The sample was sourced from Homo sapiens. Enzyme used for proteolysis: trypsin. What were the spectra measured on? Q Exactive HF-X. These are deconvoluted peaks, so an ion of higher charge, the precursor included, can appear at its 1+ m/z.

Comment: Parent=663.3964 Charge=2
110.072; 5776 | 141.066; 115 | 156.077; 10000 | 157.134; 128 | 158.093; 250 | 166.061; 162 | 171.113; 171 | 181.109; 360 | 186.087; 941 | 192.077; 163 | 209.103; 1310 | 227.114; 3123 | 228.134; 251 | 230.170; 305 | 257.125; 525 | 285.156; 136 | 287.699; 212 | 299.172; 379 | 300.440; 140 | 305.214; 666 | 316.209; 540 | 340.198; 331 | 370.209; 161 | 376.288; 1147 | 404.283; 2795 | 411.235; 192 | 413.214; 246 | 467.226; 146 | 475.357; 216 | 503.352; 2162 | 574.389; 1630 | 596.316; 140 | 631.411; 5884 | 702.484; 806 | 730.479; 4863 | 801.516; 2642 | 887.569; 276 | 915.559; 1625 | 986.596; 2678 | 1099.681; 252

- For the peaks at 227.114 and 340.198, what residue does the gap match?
  The two peaks differ by 113.084; this matches leucine or isoleucine (L/I), residue mass 113.084.

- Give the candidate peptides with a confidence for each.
  [TMTpro]-VVAGVANALAH [confident, 99%]

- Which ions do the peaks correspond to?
  110.072: Imm-H, 156.077: y1+, 158.093: int(AN-CO), 171.113: int(VA), 186.087: int(AN), 209.103: y2-H2O+, 227.114: y2+, 228.134: int(VAG), 257.125: int(ANA), 285.156: int(VAN), 299.172: int(NAL), 305.214: intact tag, 340.198: y3+, 370.209: int(ANAL), 376.288: a1+, 404.283: b1+, 411.235: y4+, 475.357: a2+, 503.352: b2+, 574.389: b3+, 596.316: y6+, 631.411: b4+, 702.484: a5+, 730.479: b5+, 801.516: b6+, 887.569: a7+, 915.559: b7+, 986.596: b8+, 1099.681: b9+

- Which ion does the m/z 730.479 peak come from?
  m/z: 730.479 | Ion: b5+ | Description: the first 5 residues (VVAGV), charge 1+

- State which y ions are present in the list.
  y1, y2, y3, y4 and y6.

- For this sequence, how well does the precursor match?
  We calculate m/z 663.3967, so the error is -0.4 ppm.